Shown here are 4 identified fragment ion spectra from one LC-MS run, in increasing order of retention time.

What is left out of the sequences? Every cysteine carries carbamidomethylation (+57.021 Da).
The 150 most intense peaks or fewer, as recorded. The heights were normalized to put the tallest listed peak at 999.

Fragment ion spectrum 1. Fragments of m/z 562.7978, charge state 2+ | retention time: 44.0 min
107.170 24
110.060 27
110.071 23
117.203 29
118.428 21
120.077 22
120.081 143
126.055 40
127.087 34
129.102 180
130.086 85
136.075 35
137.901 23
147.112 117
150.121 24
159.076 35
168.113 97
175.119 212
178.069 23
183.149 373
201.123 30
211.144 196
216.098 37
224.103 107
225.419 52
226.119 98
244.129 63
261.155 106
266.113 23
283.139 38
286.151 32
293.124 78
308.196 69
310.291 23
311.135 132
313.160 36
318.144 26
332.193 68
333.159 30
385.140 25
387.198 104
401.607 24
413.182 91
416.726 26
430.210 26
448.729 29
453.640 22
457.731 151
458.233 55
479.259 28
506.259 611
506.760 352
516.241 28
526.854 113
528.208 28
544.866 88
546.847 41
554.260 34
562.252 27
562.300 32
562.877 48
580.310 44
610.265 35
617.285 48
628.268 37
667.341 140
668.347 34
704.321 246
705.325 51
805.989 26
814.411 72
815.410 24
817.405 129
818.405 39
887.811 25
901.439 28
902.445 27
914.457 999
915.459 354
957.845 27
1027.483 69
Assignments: 175.12 (y(1)), 387.20 (y(3)), 516.24 (y(4)), 617.29 (y(5)), 704.32 (y(6)), 817.41 (y(7)), 914.46 (y(8)), 457.73 (y(8)++), 506.26 (y(9)++), 211.14 (b(2)), 308.20 (b(3)), 448.73 (y(8)-H2O++), 183.15 (a(2)), 201.12 (int(LS)), 458.23 (y(8)++ isotope), 506.76 (y(9)++ isotope), 705.33 (y(6) isotope), 818.41 (y(7) isotope), 915.46 (y(8) isotope)
Peptide: LPPLSTEPDR, 90%
Mods: none
Theoretical neutral mass: 1123.5873 Da
Error: -5.6 ppm

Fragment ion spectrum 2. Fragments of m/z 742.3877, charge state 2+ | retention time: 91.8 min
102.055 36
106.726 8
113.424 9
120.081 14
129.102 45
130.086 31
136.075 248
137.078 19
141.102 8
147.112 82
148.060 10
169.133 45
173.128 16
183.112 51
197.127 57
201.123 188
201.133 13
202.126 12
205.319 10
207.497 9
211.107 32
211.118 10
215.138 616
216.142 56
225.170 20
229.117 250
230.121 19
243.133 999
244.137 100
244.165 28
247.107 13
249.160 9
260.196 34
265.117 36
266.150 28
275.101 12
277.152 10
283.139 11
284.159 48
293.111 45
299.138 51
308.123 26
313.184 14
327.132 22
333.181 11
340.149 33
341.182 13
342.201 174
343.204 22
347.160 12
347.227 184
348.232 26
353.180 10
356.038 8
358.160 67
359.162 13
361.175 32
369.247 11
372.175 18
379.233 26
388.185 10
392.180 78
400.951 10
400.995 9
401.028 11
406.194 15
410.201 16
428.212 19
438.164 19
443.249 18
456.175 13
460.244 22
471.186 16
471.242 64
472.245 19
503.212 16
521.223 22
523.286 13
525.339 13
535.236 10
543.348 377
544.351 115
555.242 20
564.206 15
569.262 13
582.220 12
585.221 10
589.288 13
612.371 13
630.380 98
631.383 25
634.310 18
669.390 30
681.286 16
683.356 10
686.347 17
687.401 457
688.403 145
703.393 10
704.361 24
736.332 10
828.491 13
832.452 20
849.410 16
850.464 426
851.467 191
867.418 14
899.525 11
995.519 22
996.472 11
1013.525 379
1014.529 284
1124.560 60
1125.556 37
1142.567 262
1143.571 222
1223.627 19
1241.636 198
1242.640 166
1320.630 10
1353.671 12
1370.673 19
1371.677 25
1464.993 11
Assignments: 147.11 (y(1)), 260.20 (y(2)), 347.23 (y(3)), 543.35 (y(5)), 630.38 (y(6)), 687.40 (y(7)), 850.46 (y(8)), 1013.53 (y(9)), 1142.57 (y(10)), 1241.64 (y(11)), 1370.67 (y(12)), 243.13 (b(2)), 342.20 (b(3)), 471.24 (b(4)), 634.31 (b(5)), 129.10 (y(1)-H2O), 130.09 (y(1)-NH3), 525.34 (y(5)-H2O), 612.37 (y(6)-H2O), 669.39 (y(7)-H2O), 832.45 (y(8)-H2O), 995.52 (y(9)-H2O), 1124.56 (y(10)-H2O), 1223.63 (y(11)-H2O), 215.14 (a(2)), 443.25 (a(4)), 169.13 (int(PV-CO)), 173.13 (int(SL-CO)), 183.11 (int(SL-H2O)), 197.13 (int(PV)), 201.12 (int(SL)), 211.11 (int(EV-H2O)), 229.12 (int(EV)), 265.12 (int(EY-CO)), 266.15 (int(SPV-H2O)), 275.10 (int(EY-H2O)), 284.16 (int(SPV)), 293.11 (int(EY)), 299.14 (int(YY-CO)), 308.12 (int(YGS)), 327.13 (int(YY)), 340.15 (int(EVE-H2O)), 341.18 (int(GSPV)), 358.16 (int(EVE)), 392.18 (int(VEY)), 438.16 (int(EYY-H2O)), 456.18 (int(EYY)), 471.19 (int(YYGS)), 521.22 (int(EVEY)), 555.24 (int(VEYY)), 102.06 (E immonium), 136.08 (Y immonium), 137.08 (Y immonium isotope), 202.13 (int(SL) isotope), 216.14 (a(2) isotope), 230.12 (int(EV) isotope), 244.14 (b(2) isotope), 343.20 (b(3) isotope), 348.23 (y(3) isotope), 359.16 (int(EVE) isotope), 472.25 (b(4) isotope), 544.35 (y(5) isotope), 631.38 (y(6) isotope), 688.40 (y(7) isotope), 851.47 (y(8) isotope), 1014.53 (y(9) isotope), 1125.56 (y(10)-H2O isotope), 1143.57 (y(10) isotope), 1242.64 (y(11) isotope), 1371.68 (y(12) isotope)
Peptide: IEVEYYGSPVSLK, 99%
Mods: none
Theoretical neutral mass: 1482.7606 Da
Error: +0.2 ppm

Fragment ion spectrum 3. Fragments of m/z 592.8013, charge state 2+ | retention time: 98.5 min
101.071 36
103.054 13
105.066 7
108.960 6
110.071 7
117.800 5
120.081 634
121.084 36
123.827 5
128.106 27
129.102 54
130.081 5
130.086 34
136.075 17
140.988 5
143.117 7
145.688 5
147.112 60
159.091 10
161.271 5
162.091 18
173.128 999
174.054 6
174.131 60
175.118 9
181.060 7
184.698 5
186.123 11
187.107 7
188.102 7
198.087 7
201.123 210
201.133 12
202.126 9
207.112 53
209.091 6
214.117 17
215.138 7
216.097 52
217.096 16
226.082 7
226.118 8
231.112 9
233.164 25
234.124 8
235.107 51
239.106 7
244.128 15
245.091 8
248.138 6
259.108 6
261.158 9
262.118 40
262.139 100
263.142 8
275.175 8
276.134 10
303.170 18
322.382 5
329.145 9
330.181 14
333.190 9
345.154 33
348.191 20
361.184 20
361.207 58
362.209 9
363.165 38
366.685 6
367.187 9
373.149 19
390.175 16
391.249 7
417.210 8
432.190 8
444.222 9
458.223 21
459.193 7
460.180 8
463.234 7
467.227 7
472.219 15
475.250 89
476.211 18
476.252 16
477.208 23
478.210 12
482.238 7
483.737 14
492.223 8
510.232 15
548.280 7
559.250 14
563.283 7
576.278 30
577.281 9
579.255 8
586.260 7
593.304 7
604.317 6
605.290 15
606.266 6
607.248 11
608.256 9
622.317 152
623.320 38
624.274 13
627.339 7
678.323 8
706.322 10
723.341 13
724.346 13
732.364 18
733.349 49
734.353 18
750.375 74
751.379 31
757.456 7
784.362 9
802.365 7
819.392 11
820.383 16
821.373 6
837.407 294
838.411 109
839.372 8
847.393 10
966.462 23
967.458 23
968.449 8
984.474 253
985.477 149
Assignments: 147.11 (y(1)), 262.14 (y(2)), 361.21 (y(3)), 475.25 (y(4)), 622.32 (y(5)), 750.38 (y(6)), 837.41 (y(7)), 984.47 (y(8)), 201.12 (b(2)), 348.19 (b(3)), 563.28 (b(5)), 129.10 (y(1)-H2O), 130.09 (y(1)-NH3), 244.13 (y(2)-H2O), 458.22 (y(4)-NH3), 605.29 (y(5)-NH3), 732.36 (y(6)-H2O), 733.35 (y(6)-NH3), 366.69 (y(6)-H2O++), 819.39 (y(7)-H2O), 820.38 (y(7)-NH3), 966.46 (y(8)-H2O), 483.74 (y(8)-H2O++), 330.18 (b(3)-H2O), 417.21 (b(4)-H2O), 173.13 (a(2)), 186.12 (int(NV-CO)), 188.10 (int(SQ-CO)), 198.09 (int(SQ-H2O)), 207.11 (int(FS-CO)), 214.12 (int(NV)), 216.10 (int(SQ)), 217.10 (int(FS-H2O)), 233.16 (int(LF-CO)), 234.12 (int(FN-CO)), 235.11 (int(FS)), 248.14 (int(QF-CO)), 261.16 (int(LF)), 262.12 (int(FN)), 276.13 (int(QF)), 329.15 (int(NVD)), 345.15 (int(FSQ-H2O)), 361.18 (int(FNV)), 363.17 (int(FSQ)), 390.18 (int(QFN)), 476.21 (int(FNVD)), 477.21 (int(SQFN)), 510.23 (int(FSQF)), 101.07 (Q immonium), 120.08 (F immonium), 121.08 (F immonium isotope), 174.13 (a(2) isotope), 202.13 (b(2) isotope), 263.14 (y(2) isotope), 362.21 (y(3) isotope), 476.25 (y(4) isotope), 478.21 (int(SQFN) isotope), 623.32 (y(5) isotope), 734.35 (y(6)-NH3 isotope), 751.38 (y(6) isotope), 838.41 (y(7) isotope), 967.46 (y(8)-H2O isotope), 985.48 (y(8) isotope)
Peptide: SLFSQFNVDK, 99%
Mods: none
Theoretical neutral mass: 1183.5873 Da
Error: +0.6 ppm

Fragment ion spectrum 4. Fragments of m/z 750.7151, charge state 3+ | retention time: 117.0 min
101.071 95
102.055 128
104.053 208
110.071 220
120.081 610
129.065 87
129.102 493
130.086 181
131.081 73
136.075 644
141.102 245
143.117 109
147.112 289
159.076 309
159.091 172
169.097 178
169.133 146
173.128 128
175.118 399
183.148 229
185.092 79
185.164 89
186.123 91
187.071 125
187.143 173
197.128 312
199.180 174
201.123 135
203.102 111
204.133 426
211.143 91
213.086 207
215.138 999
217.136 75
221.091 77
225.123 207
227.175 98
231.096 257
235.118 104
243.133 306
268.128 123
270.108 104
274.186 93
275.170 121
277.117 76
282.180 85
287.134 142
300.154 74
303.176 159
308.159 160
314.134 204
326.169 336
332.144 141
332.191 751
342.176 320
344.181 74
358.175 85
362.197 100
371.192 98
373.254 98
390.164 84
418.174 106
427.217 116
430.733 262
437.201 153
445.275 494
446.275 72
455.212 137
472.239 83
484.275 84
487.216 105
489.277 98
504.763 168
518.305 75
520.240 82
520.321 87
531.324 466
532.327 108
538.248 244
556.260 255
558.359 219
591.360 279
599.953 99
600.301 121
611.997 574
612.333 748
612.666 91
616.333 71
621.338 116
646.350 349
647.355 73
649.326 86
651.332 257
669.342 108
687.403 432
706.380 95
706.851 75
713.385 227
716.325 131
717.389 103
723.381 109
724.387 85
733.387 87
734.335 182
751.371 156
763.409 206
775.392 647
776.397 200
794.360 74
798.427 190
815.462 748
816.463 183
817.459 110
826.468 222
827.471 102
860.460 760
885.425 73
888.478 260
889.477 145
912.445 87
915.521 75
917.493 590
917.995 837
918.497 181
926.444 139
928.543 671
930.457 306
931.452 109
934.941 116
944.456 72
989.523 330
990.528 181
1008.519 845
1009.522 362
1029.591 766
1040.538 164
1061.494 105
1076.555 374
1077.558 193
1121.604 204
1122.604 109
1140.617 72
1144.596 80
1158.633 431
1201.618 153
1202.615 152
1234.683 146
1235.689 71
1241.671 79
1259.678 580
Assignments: 175.12 (y(1)), 274.19 (y(2)), 373.25 (y(3)), 531.32 (y(5)), 646.35 (y(6)), 775.39 (y(7)), 888.48 (y(8)), 989.52 (y(9)), 1076.56 (y(10)), 227.18 (b(2)), 734.34 (b(7)), 930.46 (b(9)), 1061.49 (b(10)), 716.33 (b(7)-H2O), 912.45 (b(9)-H2O), 199.18 (a(2)), 102.06 (E immonium), 104.05 (M immonium), 532.33 (y(5) isotope), 647.36 (y(6) isotope), 776.40 (y(7) isotope), 889.48 (y(8) isotope), 931.45 (b(9) isotope), 990.53 (y(9) isotope), 1077.56 (y(10) isotope)
Peptide: LLM(ox)DGTSPVMLSTLEDGTVVR, 99%
Mods: oxidation on M3
Theoretical neutral mass: 2249.1283 Da
Error: -2.2 ppm

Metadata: Sample details: organism: Arabidopsis thaliana; strain: Col-0; material: purified chloroplasts from rosette leaves; time: about 9 weeks after sowing; medium: potting mix, short day (10 h light); extract: PreOmics iST lysis, S-trap tryptic digest. Proteins were proteolysed with trypsin. Which instrument and fragmentation? Q Exactive HF and HCD.